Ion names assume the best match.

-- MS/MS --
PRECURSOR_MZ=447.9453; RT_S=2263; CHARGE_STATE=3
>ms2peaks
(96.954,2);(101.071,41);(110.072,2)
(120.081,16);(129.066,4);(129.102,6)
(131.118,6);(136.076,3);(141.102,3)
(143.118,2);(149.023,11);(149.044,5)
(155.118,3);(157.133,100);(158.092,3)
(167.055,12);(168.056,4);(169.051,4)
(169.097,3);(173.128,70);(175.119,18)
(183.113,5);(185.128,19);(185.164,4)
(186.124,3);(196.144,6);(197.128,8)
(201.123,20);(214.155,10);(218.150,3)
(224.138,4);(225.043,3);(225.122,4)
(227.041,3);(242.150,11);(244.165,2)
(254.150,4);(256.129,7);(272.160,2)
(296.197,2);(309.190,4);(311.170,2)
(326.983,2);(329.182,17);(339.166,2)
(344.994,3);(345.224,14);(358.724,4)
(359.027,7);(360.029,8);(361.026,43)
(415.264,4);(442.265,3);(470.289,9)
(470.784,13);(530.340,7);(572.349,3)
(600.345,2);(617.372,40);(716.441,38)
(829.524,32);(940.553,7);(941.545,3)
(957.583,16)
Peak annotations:
175.119	y1
345.224	y3
530.340	y4
617.372	y5
309.190	y5++
716.441	y6
358.724	y6++
829.524	y7
415.264	y7++
957.583	y8
185.128	b2
272.160	b3
158.092	y1-NH3
600.345	y5-NH3
940.553	y8-NH3
470.289	y8-H2O++
470.784	y8-NH3++
254.150	b3-H2O
157.133	a2
244.165	a3
442.265	precursor-NH3+++
173.128	int(LS-CO)
183.113	int(LS-H2O)
201.123	int(LS)
214.155	int(LQ-CO)
242.150	int(LQ)
311.170	int(SLQ-H2O)
329.182	int(SLQ)
101.071	imm Q
Top candidate: ALSLQLVSK[+57.0215]GIR
Confidence: 0.75
Measured neutral mass: 1340.814 Da

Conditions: Peptides were generated by digestion with trypsin. The peptide ions were fragmented by HCD.